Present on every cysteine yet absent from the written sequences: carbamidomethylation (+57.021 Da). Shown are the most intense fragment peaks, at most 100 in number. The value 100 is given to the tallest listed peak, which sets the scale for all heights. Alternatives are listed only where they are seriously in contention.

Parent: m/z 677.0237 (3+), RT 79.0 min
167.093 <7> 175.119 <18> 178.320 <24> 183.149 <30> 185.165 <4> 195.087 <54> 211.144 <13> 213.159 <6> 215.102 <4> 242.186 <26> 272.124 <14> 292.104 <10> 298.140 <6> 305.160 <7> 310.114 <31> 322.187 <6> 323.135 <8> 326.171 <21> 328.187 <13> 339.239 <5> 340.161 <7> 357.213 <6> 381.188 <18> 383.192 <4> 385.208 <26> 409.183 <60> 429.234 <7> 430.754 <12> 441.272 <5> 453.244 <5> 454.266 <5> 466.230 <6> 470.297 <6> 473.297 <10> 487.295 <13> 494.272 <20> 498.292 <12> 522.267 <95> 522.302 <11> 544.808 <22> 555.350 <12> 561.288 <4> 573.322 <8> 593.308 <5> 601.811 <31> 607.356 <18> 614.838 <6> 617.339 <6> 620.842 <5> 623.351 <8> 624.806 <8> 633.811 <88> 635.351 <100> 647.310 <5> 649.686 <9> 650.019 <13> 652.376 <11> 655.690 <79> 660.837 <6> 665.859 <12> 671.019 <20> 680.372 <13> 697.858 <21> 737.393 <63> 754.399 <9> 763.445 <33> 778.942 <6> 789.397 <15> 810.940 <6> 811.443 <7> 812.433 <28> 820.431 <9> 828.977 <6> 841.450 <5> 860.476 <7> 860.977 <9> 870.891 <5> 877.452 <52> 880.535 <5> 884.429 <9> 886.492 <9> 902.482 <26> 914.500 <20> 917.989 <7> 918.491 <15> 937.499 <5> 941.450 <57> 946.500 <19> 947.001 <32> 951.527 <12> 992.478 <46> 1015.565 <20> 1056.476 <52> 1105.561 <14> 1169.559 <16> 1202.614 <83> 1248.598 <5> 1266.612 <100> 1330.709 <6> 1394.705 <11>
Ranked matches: {"HGDVILKPLDGM[Oxidation]GGTSIFR": "99%"}
Modified residues: oxidation on M12
Monoisotopic mass: 2028.0462 Da
Error: +1.5 ppm
Bonds covered: 17 of 18
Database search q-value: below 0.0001
Fragment assignments: 167.093 = a2, 175.119 = y1, 183.149 = PL-CO internal, 185.165 = VI-CO internal, 195.087 = b2, 211.144 = PL internal, 213.159 = VI internal, 215.102 = DV internal, 242.186 = LK internal, 272.124 = GDV internal, 292.104 = b3-H2O, 305.160 = y2-NH3, 310.114 = b3, 322.187 = y2, 326.171 = PLD internal, 328.187 = DVI internal, 339.239 = LKP internal, 381.188 = a4, 383.192 = PLDG internal, 385.208 = GDVI internal, 409.183 = b4, 430.754 = b8²⁺, 441.272 = DVIL internal, 454.266 = KPLD internal, 487.295 = b9²⁺, 494.272 = a5, 522.267 = b5, 522.302 = y4, 544.808 = b10²⁺, 573.322 = b11²⁺, 601.811 = y12-CH4SO²⁺, 607.356 = a6, 617.339 = b6-H2O, 623.351 = y5, 624.806 = y12-H2O²⁺, 633.811 = y12²⁺, 635.351 = b6, 655.690 = precursor-CH4SO³⁺, 665.859 = y13-CH4SO²⁺, 671.019 = precursor-H2O³⁺, 680.372 = y6, 697.858 = y13²⁺, 737.393 = y7, 754.399 = y14²⁺, 763.445 = b7, 778.942 = y15-CH4SO²⁺, 810.940 = y15²⁺, 811.443 = y15²⁺ iso1, 820.431 = y8-CH4SO, 860.476 = y16²⁺, 860.977 = y16²⁺ iso1, 877.452 = y9-CH4SO, 884.429 = y8, 914.500 = y18-CH4SO²⁺, 917.989 = y17²⁺, 937.499 = y18-H2O²⁺, 941.450 = y9, 946.500 = y18²⁺, 947.001 = y18²⁺ iso1, 992.478 = y10-CH4SO, 1056.476 = y10, 1105.561 = y11-CH4SO, 1169.559 = y11, 1202.614 = y12-CH4SO, 1248.598 = y12-H2O, 1266.612 = y12, 1330.709 = y13-CH4SO, 1394.705 = y13

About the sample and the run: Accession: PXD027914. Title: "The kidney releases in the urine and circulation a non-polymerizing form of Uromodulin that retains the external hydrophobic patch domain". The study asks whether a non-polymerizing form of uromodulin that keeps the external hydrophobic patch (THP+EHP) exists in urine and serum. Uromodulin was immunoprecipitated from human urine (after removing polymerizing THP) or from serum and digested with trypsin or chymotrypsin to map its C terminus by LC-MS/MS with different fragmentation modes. Experimental condition: organism: Homo sapiens; method: Orbitrap Fusion Lumos, trypsin digest, EThcD. Digestion of the proteins employed trypsin. The fragments were produced by HCD.